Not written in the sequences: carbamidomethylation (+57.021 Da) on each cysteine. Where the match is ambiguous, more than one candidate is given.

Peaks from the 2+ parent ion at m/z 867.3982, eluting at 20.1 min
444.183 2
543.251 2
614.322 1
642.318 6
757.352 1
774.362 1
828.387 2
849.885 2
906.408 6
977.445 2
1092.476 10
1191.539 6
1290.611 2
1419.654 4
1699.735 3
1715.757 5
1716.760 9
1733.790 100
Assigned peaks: 906.408 is y9; 977.445 is y10; 1092.476 is y11; 1191.539 is y12; 1290.611 is y13; 1419.654 is y14; 774.362 is y15²⁺; 444.183 is b3; 543.251 is b4; 642.318 is b5; 757.352 is b6; 828.387 is b7; 614.322 is a5; 1733.790 is precursor
Sequence: WQEVVDAGTSQADAEK
P(correct): 90%
Modifications: none
Formula: C73H112N20O29
Share of listed intensity explained: 89%
Organism: Periconia digitata
Order not fixed by the main ion series: G8-K16

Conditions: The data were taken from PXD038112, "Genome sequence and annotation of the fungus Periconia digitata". Sample from Periconia digitata. Recorded for this sample: strain: Y3 (CNCM I-4278); material: mycelium. Proteins were proteolysed with trypsin. Which instrument? timsTOF Pro.